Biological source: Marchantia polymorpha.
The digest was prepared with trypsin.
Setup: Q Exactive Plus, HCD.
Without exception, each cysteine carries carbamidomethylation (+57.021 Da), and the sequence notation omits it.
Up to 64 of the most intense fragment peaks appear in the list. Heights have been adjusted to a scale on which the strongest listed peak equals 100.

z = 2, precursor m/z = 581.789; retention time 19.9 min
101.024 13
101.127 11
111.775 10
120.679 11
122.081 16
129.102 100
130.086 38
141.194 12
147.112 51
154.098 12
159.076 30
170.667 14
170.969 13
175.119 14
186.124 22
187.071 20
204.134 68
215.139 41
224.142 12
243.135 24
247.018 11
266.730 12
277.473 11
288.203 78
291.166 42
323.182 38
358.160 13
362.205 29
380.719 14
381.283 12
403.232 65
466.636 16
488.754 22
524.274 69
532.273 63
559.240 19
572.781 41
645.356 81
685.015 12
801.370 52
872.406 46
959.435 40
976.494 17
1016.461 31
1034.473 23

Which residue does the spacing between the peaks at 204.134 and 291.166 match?
Peak-to-peak difference 87.032; matches serine (S), residue mass 87.032.

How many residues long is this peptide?
The peptide is 11 residues long.

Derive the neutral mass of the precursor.
Taking the proton mass 1.00728 off the m/z and then multiplying by 2 gives 1161.563 Da.

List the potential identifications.
DATDRIEASGK
Reliability: 99%

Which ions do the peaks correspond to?
129.102 -> y_1-H2O; 130.086 -> y_1-NH3; 147.112 -> y_1; 159.076 -> a_2; 186.124 -> y_2-H2O; 187.071 -> b_2; 204.134 -> y_2; 215.139 -> internal IE-CO; 243.135 -> internal IE; 291.166 -> y_3; 362.205 -> y_4; 380.719 -> y_7 2+; 488.754 -> y_9 2+; 524.274 -> y_10 2+; 559.240 -> b_5; 572.781 -> precursor-H2O 2+; 801.370 -> b_7; 872.406 -> b_8; 959.435 -> b_9; 976.494 -> y_9; 1016.461 -> b_10

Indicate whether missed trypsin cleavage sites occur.
Missed sites: 1, after R5.

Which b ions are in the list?
b2, b5, b7, b8, b9 and b10.